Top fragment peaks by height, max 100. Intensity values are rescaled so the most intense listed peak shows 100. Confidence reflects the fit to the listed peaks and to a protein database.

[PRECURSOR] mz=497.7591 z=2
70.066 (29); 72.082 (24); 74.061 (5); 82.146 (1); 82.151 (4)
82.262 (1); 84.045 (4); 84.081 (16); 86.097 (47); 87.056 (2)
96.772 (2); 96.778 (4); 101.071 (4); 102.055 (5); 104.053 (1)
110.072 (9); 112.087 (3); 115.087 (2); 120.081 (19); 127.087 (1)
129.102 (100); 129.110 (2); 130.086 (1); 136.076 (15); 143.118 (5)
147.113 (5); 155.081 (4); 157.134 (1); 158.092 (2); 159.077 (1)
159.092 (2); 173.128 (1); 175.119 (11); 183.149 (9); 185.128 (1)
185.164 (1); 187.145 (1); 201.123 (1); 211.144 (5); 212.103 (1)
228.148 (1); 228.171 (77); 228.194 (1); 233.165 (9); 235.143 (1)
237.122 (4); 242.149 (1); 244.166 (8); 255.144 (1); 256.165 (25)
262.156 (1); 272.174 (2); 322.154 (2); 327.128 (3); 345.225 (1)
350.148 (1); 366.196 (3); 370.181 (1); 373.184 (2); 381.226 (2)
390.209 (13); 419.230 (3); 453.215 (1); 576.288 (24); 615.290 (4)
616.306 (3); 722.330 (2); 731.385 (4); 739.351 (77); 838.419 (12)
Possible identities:
* [+57.0215]-VVYWGTGR (good, 85%)
Elemental formula: C46H67N13O12
Bond coverage: 5 of 7
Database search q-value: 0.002
Peak assignments: {"175.119": "y1", "390.209": "y4", "576.288": "y5", "739.351": "y6", "370.181": "y6++", "838.419": "y7", "256.165": "b2", "419.230": "b3", "158.092": "y1-NH3", "373.184": "y4-NH3", "722.330": "y6-NH3", "129.102": "a1", "228.171": "a2", "159.077": "internal GT", "322.154": "internal YW-CO", "350.148": "internal YW", "72.082": "imm. V", "74.061": "imm. T", "112.087": "imm. R-NH3", "136.076": "imm. Y", "159.092": "imm. W"}

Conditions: Protein cleavage by trypsin. The mass spectrometer used was Q Exactive, with HCD as the fragmentation method.